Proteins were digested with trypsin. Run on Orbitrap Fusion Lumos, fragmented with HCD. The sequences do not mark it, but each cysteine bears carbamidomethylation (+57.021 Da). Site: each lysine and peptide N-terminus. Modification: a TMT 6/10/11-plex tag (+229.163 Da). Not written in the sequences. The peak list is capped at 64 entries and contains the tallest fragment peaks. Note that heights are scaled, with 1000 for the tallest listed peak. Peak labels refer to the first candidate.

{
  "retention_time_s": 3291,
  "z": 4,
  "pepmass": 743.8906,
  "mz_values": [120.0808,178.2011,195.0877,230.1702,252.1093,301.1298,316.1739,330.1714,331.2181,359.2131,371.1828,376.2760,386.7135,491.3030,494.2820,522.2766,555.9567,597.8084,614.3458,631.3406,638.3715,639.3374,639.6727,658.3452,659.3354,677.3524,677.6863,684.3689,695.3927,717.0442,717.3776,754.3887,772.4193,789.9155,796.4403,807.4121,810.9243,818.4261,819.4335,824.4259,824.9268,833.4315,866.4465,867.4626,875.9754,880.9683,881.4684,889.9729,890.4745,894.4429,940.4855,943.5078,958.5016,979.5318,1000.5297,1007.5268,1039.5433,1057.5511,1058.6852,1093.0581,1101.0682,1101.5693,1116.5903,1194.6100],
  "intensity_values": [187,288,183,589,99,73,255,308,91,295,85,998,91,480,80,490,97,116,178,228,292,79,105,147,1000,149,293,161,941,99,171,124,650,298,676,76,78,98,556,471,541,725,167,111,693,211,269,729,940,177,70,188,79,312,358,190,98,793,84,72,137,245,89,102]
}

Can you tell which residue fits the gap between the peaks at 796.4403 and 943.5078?
The step is 147.0675; phenylalanine (F) has residue mass 147.0684 and matches it.

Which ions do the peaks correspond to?
Imm-F = 120.0808, int HG = 195.0877, whole tag = 230.1702, int HGG = 252.1093, int YH = 301.1298, b3++ = 330.1714, a1+ = 331.2181, b1+ = 359.2131, y1+ = 376.2760, b4++ = 386.7135, y2+ = 491.3030, a2+ = 494.2820, b2+ = 522.2766, b12+++ = 555.9567, y9++ = 597.8084, a3+ = 631.3406, y3+ = 638.3715, b14+++ = 639.3374, b14+++ M+1 = 639.6727, b15+++ = 658.3452, b3+ = 659.3354, b16+++ = 677.3524, b16+++ M+1 = 677.6863, b9++ = 684.3689, y4+ = 695.3927, b4+ = 772.4193, b11++ = 789.9155, y5+ = 796.4403, b12-H2O++ = 824.4259, b12-H2O++ M+1 = 824.9268, b12++ = 833.4315, b13-H2O++ = 880.9683, b13-NH3++ = 881.4684, b13++ = 889.9729, b13++ M+1 = 890.4745, y6+ = 943.5078, b14++ = 958.5016, y7+ = 1000.5297, y8-H2O+ = 1039.5433, y8+ = 1057.5511, y18++ = 1101.0682, y18++ M+1 = 1101.5693, y9+ = 1194.6100

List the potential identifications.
{"EYHLPVNREPNSLHGGFTGFDK": "99%"}

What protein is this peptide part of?
Galactose mutarotase (Galm, Q8K157), residues 94 to 115.

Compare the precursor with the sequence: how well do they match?
From the calculated m/z, 743.8909, an error of -0.5 ppm follows.